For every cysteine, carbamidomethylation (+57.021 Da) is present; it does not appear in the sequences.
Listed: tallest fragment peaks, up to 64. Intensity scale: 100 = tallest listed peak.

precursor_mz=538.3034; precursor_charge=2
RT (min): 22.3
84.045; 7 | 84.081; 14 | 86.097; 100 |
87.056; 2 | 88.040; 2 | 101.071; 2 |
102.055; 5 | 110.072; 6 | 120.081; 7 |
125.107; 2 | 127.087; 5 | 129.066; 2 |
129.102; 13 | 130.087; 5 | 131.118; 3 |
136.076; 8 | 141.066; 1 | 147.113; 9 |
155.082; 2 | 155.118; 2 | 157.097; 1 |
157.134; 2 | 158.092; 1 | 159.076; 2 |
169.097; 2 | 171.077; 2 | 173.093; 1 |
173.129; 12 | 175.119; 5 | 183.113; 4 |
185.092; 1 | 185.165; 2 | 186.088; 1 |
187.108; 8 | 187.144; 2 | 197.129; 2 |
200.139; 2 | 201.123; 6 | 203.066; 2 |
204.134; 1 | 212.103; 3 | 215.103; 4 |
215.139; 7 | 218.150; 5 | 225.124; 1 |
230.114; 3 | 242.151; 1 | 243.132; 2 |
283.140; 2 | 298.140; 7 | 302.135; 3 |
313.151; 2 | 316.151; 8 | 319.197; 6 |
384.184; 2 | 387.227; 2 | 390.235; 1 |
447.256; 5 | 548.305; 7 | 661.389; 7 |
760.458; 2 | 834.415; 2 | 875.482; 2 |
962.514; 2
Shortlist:
- LSDVLTGATAK	secure
Modifications: none | Molecular formula: C46H82N12O17 | Calculated monoisotopic mass: 1074.5921 Da | Cleavages seen: 10 of 10 | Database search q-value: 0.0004 | Residues the ladder does not order: none
Labelled peaks: 147.113 (y(1)), 218.150 (y(2)), 319.197 (y(3)), 390.235 (y(4)), 447.256 (y(5)), 548.305 (y(6)), 661.389 (y(7)), 760.458 (y(8)), 875.482 (y(9)), 962.514 (y(10)), 201.123 (b(2)), 316.151 (b(3)), 129.102 (y(1)-H2O), 130.087 (y(1)-NH3), 200.139 (y(2)-H2O), 183.113 (b(2)-H2O), 298.140 (b(3)-H2O), 173.129 (a(2)), 101.071 (internal-GA-CO), 129.066 (internal-GA), 141.066 (internal-TG-H2O), 155.082 (internal-AT-H2O), 159.076 (internal-TG), 173.093 (internal-AT), 187.108 (internal-DV-CO), 187.144 (internal-LT-CO), 197.129 (internal-LT-H2O), 203.066 (internal-SD), 212.103 (internal-TGA-H2O), 215.103 (internal-DV), 215.139 (internal-LT), 230.114 (internal-TGA), 302.135 (internal-SDV), 84.081 (imm. K-NH3), 86.097 (imm. L/I), 88.040 (imm. D)

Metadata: The enzyme used for digestion was trypsin. Precursors were fragmented using HCD.